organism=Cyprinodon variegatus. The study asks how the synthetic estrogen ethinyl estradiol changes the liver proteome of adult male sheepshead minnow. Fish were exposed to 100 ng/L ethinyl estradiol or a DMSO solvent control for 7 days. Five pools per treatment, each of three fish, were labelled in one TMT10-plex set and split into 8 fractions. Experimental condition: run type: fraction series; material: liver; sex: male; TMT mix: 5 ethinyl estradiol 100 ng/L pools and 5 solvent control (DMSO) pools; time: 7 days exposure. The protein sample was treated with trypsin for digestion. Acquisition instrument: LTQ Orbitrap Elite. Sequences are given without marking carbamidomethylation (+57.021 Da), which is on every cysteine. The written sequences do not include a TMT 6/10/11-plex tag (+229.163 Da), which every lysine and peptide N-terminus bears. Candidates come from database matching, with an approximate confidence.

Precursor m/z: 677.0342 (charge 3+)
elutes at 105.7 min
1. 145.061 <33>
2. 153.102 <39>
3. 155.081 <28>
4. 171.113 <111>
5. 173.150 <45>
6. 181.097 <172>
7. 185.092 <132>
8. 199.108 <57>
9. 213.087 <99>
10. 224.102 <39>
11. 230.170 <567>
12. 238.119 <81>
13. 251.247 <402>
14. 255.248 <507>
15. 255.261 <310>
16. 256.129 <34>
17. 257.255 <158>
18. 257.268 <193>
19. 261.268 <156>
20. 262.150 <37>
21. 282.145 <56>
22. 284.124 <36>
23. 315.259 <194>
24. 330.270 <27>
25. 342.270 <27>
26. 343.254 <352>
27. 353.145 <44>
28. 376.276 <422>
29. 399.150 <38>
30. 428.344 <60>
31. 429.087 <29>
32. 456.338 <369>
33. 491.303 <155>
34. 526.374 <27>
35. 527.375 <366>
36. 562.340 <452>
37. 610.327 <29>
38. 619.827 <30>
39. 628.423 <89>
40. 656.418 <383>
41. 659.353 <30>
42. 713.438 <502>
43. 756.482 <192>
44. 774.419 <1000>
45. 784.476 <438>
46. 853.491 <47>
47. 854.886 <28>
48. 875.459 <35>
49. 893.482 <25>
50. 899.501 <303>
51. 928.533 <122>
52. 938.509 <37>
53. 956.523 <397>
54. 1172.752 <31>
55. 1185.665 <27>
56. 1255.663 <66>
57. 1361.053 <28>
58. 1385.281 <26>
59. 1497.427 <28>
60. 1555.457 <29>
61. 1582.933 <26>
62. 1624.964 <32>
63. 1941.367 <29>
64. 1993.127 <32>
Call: IIAEGAN[+0.9840]GPTTPDADK
Match confidence: 99%
PTMs: deamidation on N7 | Elemental formula: C82[13C]8H147N19[15N]2O31 | Monoisotopic mass: 2028.0781 Da | Mass error: +1.3 ppm | Bond coverage: 13 of 15 | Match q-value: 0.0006 | Protein's organism: Cyprinodon variegatus | Neutral mass: 2028.081 Da | Order not fixed by the main ion series: P9-T10, P12-D13
Explained peaks:
1. 145.061 <33> [none]
2. 153.102 <39> [none]
3. 155.081 <28> [internal GP]
4. 171.113 <111> [internal PT-CO]
5. 173.150 <45> [none]
6. 181.097 <172> [internal PT-H2O]
7. 185.092 <132> [internal PD-CO]
8. 199.108 <57> [internal PT]
9. 213.087 <99> [internal PD]
10. 224.102 <39> [none]
11. 230.170 <567> [cleaved tag]
12. 238.119 <81> [internal GPT-H2O]
13. 251.247 <402> [none]
14. 255.248 <507> [none]
15. 255.261 <310> [none]
16. 256.129 <34> [internal GPT]
17. 257.255 <158> [none]
18. 257.268 <193> [none]
19. 261.268 <156> [none]
20. 262.150 <37> [none]
21. 282.145 <56> [none]
22. 284.124 <36> [internal PDA]
23. 315.259 <194> [a1]
24. 330.270 <27> [none]
25. 342.270 <27> [none]
26. 343.254 <352> [b1]
27. 353.145 <44> [none]
28. 376.276 <422> [y1]
29. 399.150 <38> [internal PDAD]
30. 428.344 <60> [a2]
31. 429.087 <29> [none]
32. 456.338 <369> [b2]
33. 491.303 <155> [y2]
34. 526.374 <27> [none]
35. 527.375 <366> [b3]
36. 562.340 <452> [y3]
37. 610.327 <29> [none]
38. 619.827 <30> [none]
39. 628.423 <89> [a4]
40. 656.418 <383> [b4]
41. 659.353 <30> [y4-H2O]
42. 713.438 <502> [b5]
43. 756.482 <192> [a6]
44. 774.419 <1000> [y5]
45. 784.476 <438> [b6]
46. 853.491 <47> [none]
47. 854.886 <28> [none]
48. 875.459 <35> [y6]
49. 893.482 <25> [none]
50. 899.501 <303> [b7]
51. 928.533 <122> [a8]
52. 938.509 <37> [b8-H2O]
53. 956.523 <397> [b8]
54. 1172.752 <31> [none]
55. 1185.665 <27> [none]
56. 1255.663 <66> [b11]
57. 1361.053 <28> [none]
58. 1385.281 <26> [none]
59. 1497.427 <28> [none]
60. 1555.457 <29> [none]
61. 1582.933 <26> [none]
62. 1624.964 <32> [none]
63. 1941.367 <29> [none]
64. 1993.127 <32> [none]